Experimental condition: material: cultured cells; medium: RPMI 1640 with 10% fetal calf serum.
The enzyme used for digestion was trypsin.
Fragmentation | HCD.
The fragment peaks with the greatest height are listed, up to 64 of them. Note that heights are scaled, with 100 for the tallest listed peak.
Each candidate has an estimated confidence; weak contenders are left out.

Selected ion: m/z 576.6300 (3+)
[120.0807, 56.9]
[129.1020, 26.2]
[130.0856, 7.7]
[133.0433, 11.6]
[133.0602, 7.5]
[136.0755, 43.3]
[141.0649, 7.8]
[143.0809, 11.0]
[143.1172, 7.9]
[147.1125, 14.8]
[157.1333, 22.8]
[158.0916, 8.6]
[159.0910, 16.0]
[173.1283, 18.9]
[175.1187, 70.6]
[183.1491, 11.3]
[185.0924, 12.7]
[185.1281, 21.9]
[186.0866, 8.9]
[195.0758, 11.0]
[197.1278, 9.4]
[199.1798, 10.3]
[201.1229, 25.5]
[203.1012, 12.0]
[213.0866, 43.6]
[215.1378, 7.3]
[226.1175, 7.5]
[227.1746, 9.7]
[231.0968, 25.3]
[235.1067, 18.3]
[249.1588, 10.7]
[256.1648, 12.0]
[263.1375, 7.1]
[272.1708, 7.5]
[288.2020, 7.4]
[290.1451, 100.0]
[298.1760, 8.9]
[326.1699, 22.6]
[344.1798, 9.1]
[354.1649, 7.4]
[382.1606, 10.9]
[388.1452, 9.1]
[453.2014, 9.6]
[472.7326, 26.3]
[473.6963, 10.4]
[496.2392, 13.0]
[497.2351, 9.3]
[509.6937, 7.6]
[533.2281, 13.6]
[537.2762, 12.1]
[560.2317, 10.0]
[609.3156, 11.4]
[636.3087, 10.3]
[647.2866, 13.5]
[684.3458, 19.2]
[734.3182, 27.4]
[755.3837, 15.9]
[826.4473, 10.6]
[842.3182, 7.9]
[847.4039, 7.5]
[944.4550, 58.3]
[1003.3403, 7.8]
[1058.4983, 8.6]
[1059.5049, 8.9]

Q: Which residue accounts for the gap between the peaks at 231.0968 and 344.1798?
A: The residue matching the gap of 113.0830 is leucine or isoleucine (L/I), residue mass 113.0841.

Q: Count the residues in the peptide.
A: Peptide length = 16 residues.

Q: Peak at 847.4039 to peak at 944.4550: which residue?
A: Gap of 97.0511 observed, consistent with residue mass 97.0528 for proline (P).

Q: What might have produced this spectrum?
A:
- (+42.01)-TSILAAANPISGHYDR (prob. 99%)

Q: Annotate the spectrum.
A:
m/z 136.0755: immonium Y
m/z 143.0809: int(AA)
m/z 157.1333: int(LA-28)
m/z 158.0916: y1-17
m/z 173.1283: int(SI-28)
m/z 175.1187: y1
m/z 185.1281: int(LA)
m/z 186.0866: int(AN)
m/z 199.1798: int(IL-28)
m/z 201.1229: int(SI)
m/z 203.1012: a2
m/z 213.0866: b2-18
m/z 227.1746: int(IL)
m/z 231.0968: b2
m/z 256.1648: int(LAA)
m/z 290.1451: y2
m/z 298.1760: int(PIS)
m/z 326.1699: b3-18
m/z 344.1798: b3
m/z 472.7326: y8^2
m/z 636.3087: y12^2
m/z 647.2866: y5
m/z 734.3182: y6
m/z 847.4039: y7
m/z 944.4550: y8
m/z 1058.4983: y9
m/z 1059.5049: y9 M+1

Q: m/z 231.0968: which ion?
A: The peak at m/z 231.0968 is the ion b2, which here means the first 2 residues (TS), charge 1+.

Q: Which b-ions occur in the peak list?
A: b2 and b3.

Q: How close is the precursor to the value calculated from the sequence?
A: Theory gives m/z 576.6286; the error is then +2.5 ppm.

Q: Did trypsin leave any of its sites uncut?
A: No, none.